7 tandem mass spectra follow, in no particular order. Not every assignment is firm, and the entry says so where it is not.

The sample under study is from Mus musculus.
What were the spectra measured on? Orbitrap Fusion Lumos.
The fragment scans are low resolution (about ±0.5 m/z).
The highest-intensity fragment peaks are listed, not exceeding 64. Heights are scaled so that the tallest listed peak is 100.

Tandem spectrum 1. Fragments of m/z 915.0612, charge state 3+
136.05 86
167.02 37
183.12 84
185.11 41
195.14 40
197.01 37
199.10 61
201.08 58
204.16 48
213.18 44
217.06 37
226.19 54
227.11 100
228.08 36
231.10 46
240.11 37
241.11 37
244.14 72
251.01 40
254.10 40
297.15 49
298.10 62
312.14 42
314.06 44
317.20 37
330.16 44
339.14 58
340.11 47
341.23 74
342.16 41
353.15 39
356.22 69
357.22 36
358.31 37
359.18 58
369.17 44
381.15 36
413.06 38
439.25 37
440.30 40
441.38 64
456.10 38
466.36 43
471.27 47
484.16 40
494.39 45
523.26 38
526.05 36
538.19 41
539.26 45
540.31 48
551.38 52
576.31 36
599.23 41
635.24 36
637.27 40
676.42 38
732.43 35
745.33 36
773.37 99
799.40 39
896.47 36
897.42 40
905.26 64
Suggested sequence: no confident match

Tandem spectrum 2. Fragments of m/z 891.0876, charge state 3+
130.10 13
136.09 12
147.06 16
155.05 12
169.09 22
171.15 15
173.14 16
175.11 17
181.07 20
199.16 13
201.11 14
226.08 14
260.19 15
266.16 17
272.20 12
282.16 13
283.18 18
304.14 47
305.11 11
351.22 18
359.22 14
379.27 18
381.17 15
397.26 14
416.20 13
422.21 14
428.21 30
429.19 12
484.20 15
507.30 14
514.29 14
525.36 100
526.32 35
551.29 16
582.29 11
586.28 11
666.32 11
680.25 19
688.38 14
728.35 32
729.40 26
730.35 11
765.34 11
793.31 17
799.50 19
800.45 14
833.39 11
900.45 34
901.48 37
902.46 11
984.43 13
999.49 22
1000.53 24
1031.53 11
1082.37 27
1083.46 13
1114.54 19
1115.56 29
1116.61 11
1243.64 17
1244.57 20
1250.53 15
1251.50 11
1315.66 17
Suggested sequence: GRS(ph)PSDISSDVSIQMTQNYPPAIK
Confidence in the match: 0.85
Lower-ranked matches: GRSPS(ph)DISSDVSIQMTQNYPPAIK 0.10
The peaks do not settle the modification site.
Theoretical neutral mass: 2670.2360 Da
Matched intensity: 37%
Bonds covered: 11 of 23
Residues the ladder does not order: G1-S3, P4-D6, V11-M15, T16-N18, P21-A22
Identified fragments (first sequence):
mz,ion
147.06,y1 +K
260.19,y2 +I
428.21,y4 +PA
525.36,y5 +P
688.38,y6 +Y
1031.53,y9 +TQN
381.17,b3 +GRS(ph)
680.25,b6 +PSD
793.31,b7 +I
397.26,b7^2
484.20,b9^2 +SS
1082.37,b10 +D
130.10,y1-17
507.30,y5-18
582.29,b6-98
984.43,b10-98
1250.53,b12-18
765.34,a7
283.18,b3-98 or b5^2
136.09,imm. Y
526.32,y5 13C
1251.50,b12-18 13C

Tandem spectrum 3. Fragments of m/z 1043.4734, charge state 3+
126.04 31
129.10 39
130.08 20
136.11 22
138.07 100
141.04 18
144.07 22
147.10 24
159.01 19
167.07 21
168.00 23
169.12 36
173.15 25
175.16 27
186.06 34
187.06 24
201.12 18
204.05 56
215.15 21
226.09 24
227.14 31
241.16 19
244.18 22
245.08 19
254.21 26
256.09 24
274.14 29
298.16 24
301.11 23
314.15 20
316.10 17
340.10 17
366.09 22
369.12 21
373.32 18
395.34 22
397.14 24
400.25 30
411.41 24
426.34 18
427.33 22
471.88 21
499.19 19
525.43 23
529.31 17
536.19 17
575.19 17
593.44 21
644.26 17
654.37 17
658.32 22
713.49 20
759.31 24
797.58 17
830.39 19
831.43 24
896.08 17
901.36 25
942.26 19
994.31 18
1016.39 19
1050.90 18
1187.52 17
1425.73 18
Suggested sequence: no peptide assigned

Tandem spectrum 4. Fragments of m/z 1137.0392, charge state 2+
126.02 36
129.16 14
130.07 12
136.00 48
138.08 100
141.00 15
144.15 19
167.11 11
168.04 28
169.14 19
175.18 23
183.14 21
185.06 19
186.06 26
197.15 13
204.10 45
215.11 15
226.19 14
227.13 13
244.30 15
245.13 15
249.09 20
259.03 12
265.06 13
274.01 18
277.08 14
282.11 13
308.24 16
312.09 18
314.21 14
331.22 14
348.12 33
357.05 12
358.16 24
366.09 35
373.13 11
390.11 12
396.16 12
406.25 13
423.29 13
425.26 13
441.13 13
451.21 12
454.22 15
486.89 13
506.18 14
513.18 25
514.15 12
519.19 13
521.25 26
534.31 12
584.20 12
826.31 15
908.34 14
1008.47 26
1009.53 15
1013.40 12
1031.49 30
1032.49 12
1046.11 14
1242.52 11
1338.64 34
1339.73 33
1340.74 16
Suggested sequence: not identified

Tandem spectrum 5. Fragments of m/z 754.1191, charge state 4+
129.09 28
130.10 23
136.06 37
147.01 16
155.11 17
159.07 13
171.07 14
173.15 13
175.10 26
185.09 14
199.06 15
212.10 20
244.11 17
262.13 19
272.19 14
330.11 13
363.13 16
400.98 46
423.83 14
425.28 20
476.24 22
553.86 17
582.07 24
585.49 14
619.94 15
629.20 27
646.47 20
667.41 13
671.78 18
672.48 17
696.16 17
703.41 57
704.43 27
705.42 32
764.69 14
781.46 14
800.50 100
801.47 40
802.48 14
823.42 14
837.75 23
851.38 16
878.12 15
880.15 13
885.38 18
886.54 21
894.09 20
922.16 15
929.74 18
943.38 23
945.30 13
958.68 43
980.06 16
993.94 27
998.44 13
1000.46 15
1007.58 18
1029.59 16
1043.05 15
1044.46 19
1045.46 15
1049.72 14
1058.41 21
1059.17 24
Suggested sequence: ATERPMAQHS(ph)SRPELLEAEPGGLLTSR
Confidence in the match: 0.50
Lower-ranked matches: ATERPMAQHSS(ph)RPELLEAEPGGLLTSR 0.45; AT(ph)ERPMAQHSSRPELLEAEPGGLLTSR 0.05
The peaks do not settle the modification site.
Identified fragments (first sequence):
mz,ion
175.10,y1 +R
262.13,y2 +S
363.13,y3 +T
476.24,y4 +L
646.47,y6 +GL
703.41,y7 +G
800.50,y8 +P
400.98,y8^2
1000.46,y10 +AE
173.15,b2 +AT
885.38,b8
886.54,b15^2
1007.58,b17^2 +LE
1043.05,b18^2 +A
244.11,y2-18
155.11,b2-18
894.09,b16-98^2
958.68,b17-98^2
998.44,b17-18^2
993.94,b18-98^2
704.43,y7 13C
801.47,y8 13C

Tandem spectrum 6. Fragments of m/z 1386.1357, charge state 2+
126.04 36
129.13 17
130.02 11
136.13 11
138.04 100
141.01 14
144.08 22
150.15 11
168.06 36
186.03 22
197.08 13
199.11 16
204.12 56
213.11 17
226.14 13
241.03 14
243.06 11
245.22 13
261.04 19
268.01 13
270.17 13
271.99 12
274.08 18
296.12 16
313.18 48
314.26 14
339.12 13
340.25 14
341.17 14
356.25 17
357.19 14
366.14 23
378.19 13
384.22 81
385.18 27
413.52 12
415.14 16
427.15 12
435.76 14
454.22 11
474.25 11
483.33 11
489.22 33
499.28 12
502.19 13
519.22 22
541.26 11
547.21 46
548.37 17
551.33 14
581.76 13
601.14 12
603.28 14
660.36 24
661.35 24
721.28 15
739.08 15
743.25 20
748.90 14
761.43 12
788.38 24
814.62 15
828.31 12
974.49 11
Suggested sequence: no reliable match

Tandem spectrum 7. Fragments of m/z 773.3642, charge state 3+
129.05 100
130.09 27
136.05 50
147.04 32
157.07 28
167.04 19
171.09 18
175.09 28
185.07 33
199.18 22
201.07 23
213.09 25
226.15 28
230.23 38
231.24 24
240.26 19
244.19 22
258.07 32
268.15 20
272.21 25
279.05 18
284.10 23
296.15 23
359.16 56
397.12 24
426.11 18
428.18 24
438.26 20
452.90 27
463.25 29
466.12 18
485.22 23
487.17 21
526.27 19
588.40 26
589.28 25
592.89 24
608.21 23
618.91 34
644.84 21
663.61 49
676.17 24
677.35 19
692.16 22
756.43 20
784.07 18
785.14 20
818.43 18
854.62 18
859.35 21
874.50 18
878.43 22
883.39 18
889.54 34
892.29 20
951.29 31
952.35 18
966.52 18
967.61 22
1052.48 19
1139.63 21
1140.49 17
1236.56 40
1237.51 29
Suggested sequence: KEST(ph)PSTASLPSYDSVTKPDK
Confidence in the match: 0.50
Lower-ranked matches: KES(ph)TPSTASLPSYDSVTKPDK 0.35; KESTPS(ph)TASLPSYDSVTKPDK 0.05
The peaks do not settle the modification site.
Identified fragments (first sequence):
mz,ion
147.04,y1 +K
359.16,y3 +PD
487.17,y4 +K
588.40,y5 +T
889.54,y8 +DSV
1052.48,y9 +Y
1139.63,y10 +S
1236.56,y11 +P
618.91,y11^2
258.07,b2 +KE
526.27,b4 +ST(ph)
485.22,b9^2
129.05,y1-18
756.43,y7-18
428.18,b4-98
951.29,b9-18
230.23,a2
244.19,y4^2 or y2-18
692.16,b6-18 or b20-98^3
136.05,imm. Y
1140.49,y10 13C
1237.51,y11 13C